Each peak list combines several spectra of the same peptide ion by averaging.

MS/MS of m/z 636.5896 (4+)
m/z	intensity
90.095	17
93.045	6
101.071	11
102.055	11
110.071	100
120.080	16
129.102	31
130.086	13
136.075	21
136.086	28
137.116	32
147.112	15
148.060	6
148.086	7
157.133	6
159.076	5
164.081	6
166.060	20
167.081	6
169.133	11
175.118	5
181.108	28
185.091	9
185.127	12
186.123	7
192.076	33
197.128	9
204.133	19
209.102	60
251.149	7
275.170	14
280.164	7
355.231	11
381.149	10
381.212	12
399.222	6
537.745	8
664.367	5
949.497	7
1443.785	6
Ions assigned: 101.071 = imm(Q); 110.071 = imm(H); 129.102 = y1-H2O; 130.086 = y1-NH3; 136.075 = imm(Y); 147.112 = y1; 167.081 = PS-H2O internal; 169.133 = PV-CO internal; 181.108 = a2; 185.091 = PS internal; 186.123 = y2-H2O; 197.128 = PV internal; 204.133 = y2; 209.102 = b2; 251.149 = LH internal; 275.170 = y3; 381.149 = HQD internal; 399.222 = PSLT internal; 1443.785 = y14
Candidate sequences: {"AHPSLTLHQDPVYVTRADAPVAGK": "60%"}

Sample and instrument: Biological source: Escherichia coli. Note that fragmentation was by HCD.